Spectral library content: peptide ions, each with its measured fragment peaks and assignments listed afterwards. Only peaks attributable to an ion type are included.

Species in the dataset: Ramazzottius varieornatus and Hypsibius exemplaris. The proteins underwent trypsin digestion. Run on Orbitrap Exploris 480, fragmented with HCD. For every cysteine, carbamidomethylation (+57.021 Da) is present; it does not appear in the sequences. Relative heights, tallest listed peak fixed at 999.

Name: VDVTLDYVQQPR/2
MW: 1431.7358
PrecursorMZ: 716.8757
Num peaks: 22
175.119 45 y1
187.108 140 a2
187.144 204 internal TL-CO
201.124 101 internal VT
215.103 329 b2
215.138 59 internal TL
272.172 281 y2
298.139 86 internal DVT-H2O
314.170 140 b3
316.152 47 internal DVT
330.164 83 internal TLD
397.209 123 b4-H2O
400.232 112 y3
415.218 104 b4
429.232 72 internal DVTL
528.287 225 y4
627.360 286 y5
790.422 484 y6
905.450 999 b8
1018.532 539 y8
1119.585 610 y9
1333.671 105 y11
Assignment confidence: high

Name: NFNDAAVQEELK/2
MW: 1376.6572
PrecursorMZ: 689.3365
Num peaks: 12
234.124 999 a2
262.119 326 b2
376.159 112 b3
389.240 126 y3
491.196 113 b4
518.279 193 y4
646.342 256 y5
745.404 360 y6
816.445 416 y7
887.487 281 y8
1002.516 377 y9
1116.566 597 y10
Assignment confidence: high

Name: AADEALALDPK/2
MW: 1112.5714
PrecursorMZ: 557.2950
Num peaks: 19
129.102 256 y1-H2O
130.086 97 y1-NH3
143.081 388 b2
147.113 243 y1
226.155 90 y2-H2O
244.166 999 y2
256.165 57 internal ALA
258.110 246 b3
316.115 232 internal ADE
359.196 116 y3
387.148 163 b4
413.238 60 internal LALD
429.199 55 internal DEAL
472.275 83 y4
543.315 287 y5
656.398 330 y6
727.430 362 y7
856.475 143 y8
971.510 307 y9
Assignment confidence: high

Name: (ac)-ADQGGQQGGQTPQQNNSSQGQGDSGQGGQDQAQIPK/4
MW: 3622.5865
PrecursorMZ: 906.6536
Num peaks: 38
301.116 119 internal DQG
344.157 168 internal GGQT
354.178 188 internal PQQ
357.142 368 b3
357.250 605 y3
358.137 211 internal DQGG
371.167 228 internal QQN
414.163 622 b4
443.188 107 a5
471.183 345 b5
485.312 205 y4
556.349 310 y5
581.232 127 b6-H2O
599.241 200 b6
669.291 147 internal PQQNNS
684.404 178 y6
709.289 137 b7-H2O
727.300 368 b7
784.319 283 b8
798.371 179 y16-H2O 2+
799.430 416 y7
835.890 103 y17 2+
927.490 150 y8
984.508 392 y9
1024.494 113 y10-NH3
1041.534 999 y10
1052.439 195 b11-H2O
1053.437 245 b11-NH3
1070.456 496 b11
1152.560 102 y11-NH3
1169.588 132 y11
1226.604 253 y12
1269.075 167 y25-NH3 2+
1277.576 167 y25 2+
1313.641 255 y13
1428.658 131 y14
1485.688 283 y15
1670.784 158 y17
Assignment confidence: high